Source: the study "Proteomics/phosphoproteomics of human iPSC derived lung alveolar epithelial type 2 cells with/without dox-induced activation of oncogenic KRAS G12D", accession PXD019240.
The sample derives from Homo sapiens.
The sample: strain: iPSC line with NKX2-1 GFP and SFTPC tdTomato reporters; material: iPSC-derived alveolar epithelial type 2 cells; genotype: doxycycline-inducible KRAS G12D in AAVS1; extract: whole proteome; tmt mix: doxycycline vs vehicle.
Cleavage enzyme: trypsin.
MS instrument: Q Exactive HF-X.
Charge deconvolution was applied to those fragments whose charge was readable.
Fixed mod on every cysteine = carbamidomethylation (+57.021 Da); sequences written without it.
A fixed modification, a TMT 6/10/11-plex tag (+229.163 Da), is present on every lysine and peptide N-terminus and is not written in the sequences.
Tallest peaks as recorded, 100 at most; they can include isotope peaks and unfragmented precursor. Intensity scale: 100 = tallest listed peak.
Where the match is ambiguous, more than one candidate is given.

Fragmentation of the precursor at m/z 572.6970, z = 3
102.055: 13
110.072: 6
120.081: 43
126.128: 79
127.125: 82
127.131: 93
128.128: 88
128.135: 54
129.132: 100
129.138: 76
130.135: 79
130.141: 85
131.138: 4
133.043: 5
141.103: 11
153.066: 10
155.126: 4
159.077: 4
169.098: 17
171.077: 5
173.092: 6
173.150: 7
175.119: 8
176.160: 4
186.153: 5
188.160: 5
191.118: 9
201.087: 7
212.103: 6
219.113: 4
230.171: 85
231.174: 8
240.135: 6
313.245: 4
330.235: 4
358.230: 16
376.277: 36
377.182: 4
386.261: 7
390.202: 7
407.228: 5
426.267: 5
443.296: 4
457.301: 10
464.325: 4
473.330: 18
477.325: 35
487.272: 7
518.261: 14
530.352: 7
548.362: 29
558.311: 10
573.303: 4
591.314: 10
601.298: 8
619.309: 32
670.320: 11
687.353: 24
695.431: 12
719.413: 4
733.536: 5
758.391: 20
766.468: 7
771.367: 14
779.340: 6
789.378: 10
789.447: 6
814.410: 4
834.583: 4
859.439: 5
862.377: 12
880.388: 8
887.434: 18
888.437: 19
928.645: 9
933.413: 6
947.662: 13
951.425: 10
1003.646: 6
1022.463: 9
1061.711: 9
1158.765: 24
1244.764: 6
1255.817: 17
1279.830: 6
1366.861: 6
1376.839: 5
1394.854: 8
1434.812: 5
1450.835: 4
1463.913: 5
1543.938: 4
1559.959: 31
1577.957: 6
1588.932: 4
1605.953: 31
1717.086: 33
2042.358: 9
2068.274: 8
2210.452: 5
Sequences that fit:
- QVFNAPKPK (0.90)
PTMs: only the fixed ones; Calculated monoisotopic mass: 1715.0703 Da; Share of listed intensity explained: 55%; Bond coverage: 5 of 8; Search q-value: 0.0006
Peak annotations: [(120.081, "imm F"), (126.128, "tag reporter"), (127.125, "tag reporter"), (127.131, "tag reporter"), (128.128, "tag reporter"), (128.135, "tag reporter"), (129.132, "tag reporter"), (129.138, "tag reporter"), (130.135, "tag reporter"), (130.141, "tag reporter"), (131.138, "tag reporter"), (230.171, "tag ion"), (231.174, "tag ion+i"), (330.235, "a(1)"), (358.230, "b(1)"), (376.277, "y(1)"), (457.301, "b(2)"), (464.325, "y(4)(2+)"), (473.330, "y(2)"), (789.447, "b(5)")]